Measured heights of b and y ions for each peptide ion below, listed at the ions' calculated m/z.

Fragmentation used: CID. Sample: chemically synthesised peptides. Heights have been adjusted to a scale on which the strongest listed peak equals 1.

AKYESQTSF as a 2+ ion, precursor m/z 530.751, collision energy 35
* 166.086[0.40] (y1)
* 200.139[0.23] (b2)
* 253.118[0.42] (y2)
* 354.166[0.65] (y3)
* 354.172[0.65] (b6++)
* 363.203[0.10] (b3)
* 404.695[0.05] (b7++)
* 448.211[0.40] (b8++)
* 482.225[0.28] (y4)
* 492.245[0.75] (b4)
* 495.232[0.05] (y8++)
* 569.257[0.58] (y5)
* 579.277[0.13] (b5)
* 698.299[0.08] (y6)
* 707.336[0.98] (b6)
* 808.384[0.58] (b7)
* 861.362[0.56] (y7)
* 895.416[1.00] (b8)
* 989.457[0.01] (y8)

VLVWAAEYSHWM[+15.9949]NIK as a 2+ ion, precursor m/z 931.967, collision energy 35
* 312.228[0.04] (b3)
* 374.240[0.12] (y3)
* 466.226[0.03] (y7++)
* 498.307[0.04] (b4)
* 521.275[0.25] (y4)
* 569.345[0.35] (b5)
* 612.279[0.13] (y9++)
* 640.382[0.39] (b6)
* 683.316[0.19] (y11++)
* 707.354[0.70] (y5)
* 745.350[0.07] (b12++)
* 769.424[0.42] (b7)
* 776.356[1.00] (y12++)
* 802.372[0.49] (b13++)
* 825.890[0.94] (y13++)
* 844.413[0.59] (y6)
* 858.914[0.44] (b14++)
* 882.432[0.49] (y14++)
* 932.488[0.01] (b8)
* 1019.520[0.11] (b9)
* 1094.509[0.71] (y8)
* 1156.579[0.19] (b10)
* 1223.551[0.59] (y9)
* 1294.589[0.89] (y10)
* 1342.658[0.38] (b11)
* 1365.626[0.35] (y11)
* 1489.693[0.21] (b12)
* 1551.705[0.25] (y12)
* 1603.736[0.15] (b13)
* 1650.773[0.02] (y13)
* 1716.820[0.39] (b14)

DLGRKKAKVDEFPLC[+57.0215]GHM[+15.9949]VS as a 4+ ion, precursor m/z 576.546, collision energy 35
* 205.118[0.01] (y2)
* 229.118[0.01] (b2)
* 233.482[0.01] (b6+++)
* 245.110[0.01] (y4++)
* 257.161[0.01] (b7+++)
* 273.621[0.01] (y5++)
* 286.140[0.01] (b3)
* 332.882[0.01] (b9+++)
* 349.719[0.01] (b6++)
* 352.154[0.01] (y3)
* 353.636[0.09] (y6++)
* 371.224[0.02] (b10+++)
* 385.238[0.01] (b7++)
* 410.178[0.01] (y7++)
* 414.238[0.01] (b11+++)
* 442.241[0.01] (b4)
* 449.285[0.01] (b8++)
* 489.213[0.07] (y4)
* 498.819[0.01] (b9++)
* 512.239[0.01] (y13+++)
* 532.239[0.03] (y9++)
* 535.918[0.02] (y14+++)
* 546.234[0.19] (y5)
* 556.333[0.08] (b10++)
* 570.336[0.01] (b5)
* 578.617[0.01] (y15+++)
* 586.650[0.16] (b15+++)
* 596.760[0.01] (y10++)
* 605.658[0.02] (b16+++)
* 620.854[0.04] (b11++)
* 621.315[0.04] (y16+++)
* 651.344[0.04] (b17+++)
* 654.273[0.01] (y11++)
* 673.349[0.01] (y17+++)
* 692.356[0.02] (y18+++)
* 694.388[1.00] (b12++)
* 698.431[0.02] (b6)
* 700.356[0.08] (b18+++)
* 706.265[0.57] (y6)
* 730.050[0.01] (y19+++)
* 742.915[0.03] (b13++)
* 767.855[0.01] (y13++)
* 769.468[0.01] (b7)
* 799.457[0.26] (b14++)
* 803.374[0.01] (y14++)
* 819.349[0.10] (y7)
* 867.421[0.01] (y15++)
* 879.472[0.01] (b15++)
* 897.563[0.01] (b8)
* 916.402[0.10] (y8)
* 931.469[0.01] (y16++)
* 1009.519[0.01] (y17++)
* 1063.470[0.01] (y9)
* 1094.572[0.01] (y19++)
* 1192.513[0.01] (y10)
* 1406.608[0.01] (y12)

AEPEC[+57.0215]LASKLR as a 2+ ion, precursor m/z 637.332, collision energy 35
* 201.087[0.01] (b2)
* 288.203[0.01] (y2)
* 298.140[0.01] (b3)
* 344.229[0.01] (y6++)
* 416.298[0.01] (y3)
* 424.245[0.02] (y7++)
* 427.182[0.01] (b4)
* 488.766[0.01] (y8++)
* 493.734[0.01] (b9++)
* 503.330[0.02] (y4)
* 537.292[1.00] (y9++)
* 574.367[0.04] (y5)
* 587.213[0.01] (b5)
* 601.814[0.03] (y10++)
* 687.451[0.02] (y6)
* 700.297[0.01] (b6)
* 771.334[0.01] (b7)
* 847.482[0.04] (y7)
* 858.366[0.01] (b8)
* 976.524[0.01] (y8)
* 986.461[0.01] (b9)
* 1073.577[0.06] (y9)
* 1099.545[0.01] (b10)

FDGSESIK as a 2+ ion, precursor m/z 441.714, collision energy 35
* 147.113[0.02] (y1)
* 238.639[0.01] (y4++)
* 260.197[0.01] (y2)
* 263.103[0.37] (b2)
* 310.666[0.01] (y6++)
* 320.124[0.02] (b3)
* 347.229[0.03] (y3)
* 368.180[0.01] (y7++)
* 407.156[0.01] (b4)
* 476.271[0.05] (y4)
* 536.199[0.01] (b5)
* 563.304[0.04] (y5)
* 620.325[1.00] (y6)
* 623.231[0.01] (b6)
* 735.352[0.21] (y7)
* 736.315[0.10] (b7)

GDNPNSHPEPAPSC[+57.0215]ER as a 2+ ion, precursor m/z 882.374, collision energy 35
* 287.099[0.01] (b3)
* 304.162[0.01] (y2)
* 384.151[0.01] (b4)
* 464.192[0.01] (y3)
* 498.194[0.01] (b5)
* 521.735[0.01] (y9++)
* 523.220[0.01] (b10++)
* 551.224[0.01] (y4)
* 558.739[0.01] (b11++)
* 585.226[0.01] (b6)
* 590.264[0.02] (y10++)
* 607.265[0.01] (b12++)
* 633.780[0.02] (y11++)
* 648.277[0.13] (y5)
* 690.802[0.03] (y12++)
* 719.314[0.01] (y6)
* 722.285[0.30] (b7)
* 730.797[0.02] (b14++)
* 739.328[0.23] (y13++)
* 795.318[0.01] (b15++)
* 796.350[1.00] (y14++)
* 816.367[0.31] (y7)
* 819.338[0.01] (b8)
* 853.863[0.01] (y15++)
* 945.409[0.03] (y8)
* 948.381[0.12] (b9)
* 1042.462[0.75] (y9)
* 1045.433[0.01] (b10)
* 1116.470[0.08] (b11)
* 1179.521[0.07] (y10)
* 1213.523[0.01] (b12)
* 1266.553[0.04] (y11)
* 1300.555[0.01] (b13)
* 1380.596[0.01] (y12)
* 1460.586[0.01] (b14)
* 1477.649[0.01] (y13)
* 1589.629[0.02] (b15)

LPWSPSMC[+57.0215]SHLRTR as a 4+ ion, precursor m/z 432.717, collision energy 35
* 138.587[0.01] (y2++)
* 175.119[0.01] (y1)
* 182.455[0.01] (y4+++)
* 211.144[0.06] (b2)
* 216.638[0.01] (y3++)
* 228.142[0.01] (y5+++)
* 257.152[0.02] (y6+++)
* 273.180[0.01] (y4++)
* 276.167[0.01] (y2)
* 310.496[0.10] (y7+++)
* 341.709[0.03] (y5++)
* 383.187[0.01] (y9+++)
* 385.225[0.56] (y6++)
* 397.223[0.02] (b3)
* 415.538[0.20] (y10+++)
* 432.268[0.01] (y3)
* 444.548[0.06] (y11+++)
* 465.240[1.00] (y7++)
* 484.255[0.08] (b4)
* 506.575[0.23] (y12+++)
* 518.583[0.01] (b13+++)
* 530.761[0.50] (y8++)
* 545.352[0.01] (y4)
* 574.277[0.11] (y9++)
* 581.308[0.01] (b5)
* 592.255[0.01] (b10++)
* 622.803[0.21] (y10++)
* 648.797[0.01] (b11++)
* 666.319[0.07] (y11++)
* 668.340[0.18] (b6)
* 682.411[0.01] (y5)
* 769.443[0.01] (y6)
* 777.371[0.01] (b13++)
* 799.381[0.03] (b7)
* 959.411[0.01] (b8)

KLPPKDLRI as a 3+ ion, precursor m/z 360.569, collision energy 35
* 132.102[0.01] (y1)
* 170.123[0.01] (b3++)
* 201.147[0.01] (y3++)
* 218.650[0.01] (b4++)
* 242.186[0.02] (b2)
* 258.661[0.02] (y4++)
* 282.697[0.02] (b5++)
* 288.203[0.03] (y2)
* 339.239[0.01] (b3)
* 340.211[0.03] (b6++)
* 371.235[0.03] (y6++)
* 396.753[0.01] (b7++)
* 401.287[0.11] (y3)
* 419.761[1.00] (y7++)
* 436.292[0.01] (b4)
* 476.303[0.28] (y8++)
* 516.314[0.21] (y4)
* 564.387[0.01] (b5)
* 644.409[0.01] (y5)
* 679.414[0.01] (b6)
* 741.462[0.02] (y6)
* 792.498[0.01] (b7)
* 838.515[0.01] (y7)

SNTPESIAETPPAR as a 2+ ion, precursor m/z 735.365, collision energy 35
* 246.156[0.01] (y2)
* 303.130[0.05] (b3)
* 343.209[0.02] (y3)
* 371.198[0.01] (y7++)
* 400.183[0.01] (b4)
* 427.740[0.01] (y8++)
* 440.262[1.00] (y4)
* 471.256[0.01] (y9++)
* 529.225[0.02] (b5)
* 535.777[0.01] (y10++)
* 541.309[0.33] (y5)
* 584.304[0.43] (y11++)
* 616.257[0.02] (b6)
* 634.828[0.23] (y12++)
* 670.352[0.15] (y6)
* 691.849[0.01] (y13++)
* 729.341[0.01] (b7)
* 741.389[0.20] (y7)
* 800.378[0.03] (b8)
* 854.473[0.05] (y8)
* 929.421[0.12] (b9)
* 941.505[0.07] (y9)
* 1030.469[0.48] (b10)
* 1070.548[0.02] (y10)
* 1127.521[0.02] (b11)
* 1167.600[0.27] (y11)
* 1224.574[0.01] (b12)
* 1268.648[0.01] (y12)
* 1295.611[0.03] (b13)

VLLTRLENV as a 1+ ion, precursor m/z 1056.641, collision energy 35
* 326.244[0.01] (b3)
* 361.172[0.01] (y3)
* 427.292[0.01] (b4)
* 474.256[0.01] (y4)
* 583.393[0.15] (b5)
* 630.357[0.02] (y5)
* 696.477[0.07] (b6)
* 731.405[0.04] (y6)
* 825.519[0.61] (b7)
* 844.489[0.89] (y7)
* 939.562[0.44] (b8)
* 957.573[1.00] (y8)

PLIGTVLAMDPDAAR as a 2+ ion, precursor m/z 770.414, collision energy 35
* 246.156[0.01] (y2)
* 317.193[0.13] (y3)
* 324.228[0.07] (b3)
* 381.250[0.05] (b4)
* 388.174[0.01] (y7++)
* 432.220[0.01] (y4)
* 480.234[0.01] (y9++)
* 482.297[0.08] (b5)
* 529.273[0.91] (y5)
* 581.366[0.27] (b6)
* 644.300[0.51] (y6)
* 665.345[0.15] (y13++)
* 694.450[0.32] (b7)
* 765.487[0.01] (b8)
* 775.340[0.19] (y7)
* 846.377[0.82] (y8)
* 896.527[0.24] (b9)
* 959.461[1.00] (y9)
* 1011.554[0.48] (b10)
* 1058.530[0.18] (y10)
* 1108.607[0.01] (b11)
* 1159.578[0.08] (y11)
* 1216.599[0.24] (y12)
* 1223.634[0.05] (b12)
* 1294.671[0.01] (b13)
* 1329.683[0.08] (y13)
* 1365.708[0.05] (b14)
* 1442.767[0.01] (y14)

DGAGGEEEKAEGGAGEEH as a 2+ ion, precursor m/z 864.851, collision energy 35
* 244.093[0.01] (b3)
* 285.119[0.04] (y2)
* 301.114[0.01] (b4)
* 358.136[0.01] (b5)
* 414.162[0.01] (y3)
* 428.675[0.01] (y9++)
* 437.183[0.01] (b9++)
* 471.183[0.10] (y4)
* 487.178[0.02] (b6)
* 492.723[0.01] (y10++)
* 537.223[0.01] (b11++)
* 542.221[0.06] (y5)
* 557.244[0.01] (y11++)
* 594.244[0.01] (b13++)
* 599.242[0.10] (y6)
* 616.221[0.04] (b7)
* 621.765[0.02] (y12++)
* 629.763[0.01] (b14++)
* 656.263[0.44] (y7)
* 658.273[0.01] (b15++)
* 686.287[0.03] (y13++)
* 714.797[0.08] (y14++)
* 722.795[0.01] (b16++)
* 743.308[0.25] (y15++)
* 745.263[0.09] (b8)
* 778.827[0.09] (y16++)
* 785.306[0.19] (y8)
* 787.316[0.01] (b17++)
* 807.337[1.00] (y17++)
* 856.343[0.47] (y9)
* 873.358[0.04] (b9)
* 944.396[0.14] (b10)
* 984.438[0.25] (y10)
* 1073.438[0.33] (b11)
* 1113.481[0.16] (y11)
* 1130.460[0.05] (b12)
* 1187.481[0.03] (b13)
* 1242.523[0.12] (y12)
* 1258.518[0.08] (b14)
* 1315.540[0.02] (b15)
* 1371.566[0.02] (y13)
* 1428.587[0.02] (y14)
* 1444.582[0.14] (b16)
* 1485.609[0.01] (y15)
* 1556.646[0.03] (y16)
* 1573.625[0.28] (b17)

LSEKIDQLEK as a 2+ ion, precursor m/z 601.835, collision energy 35
* 201.123[0.03] (b2)
* 276.155[0.09] (y2)
* 286.176[0.01] (b5++)
* 316.666[0.01] (y5++)
* 330.166[0.04] (b3)
* 343.690[0.01] (b6++)
* 373.208[0.01] (y6++)
* 389.239[0.10] (y3)
* 407.719[0.01] (b7++)
* 437.256[0.12] (y7++)
* 458.261[0.14] (b4)
* 464.261[0.01] (b8++)
* 501.777[0.29] (y8++)
* 517.298[0.53] (y4)
* 528.782[0.02] (b9++)
* 545.293[0.89] (y9++)
* 571.345[0.27] (b5)
* 632.325[0.70] (y5)
* 686.372[0.51] (b6)
* 745.409[1.00] (y6)
* 814.430[0.12] (b7)
* 873.504[0.42] (y7)
* 927.515[0.19] (b8)
* 1002.547[0.18] (y8)
* 1056.557[0.32] (b9)
* 1089.579[0.06] (y9)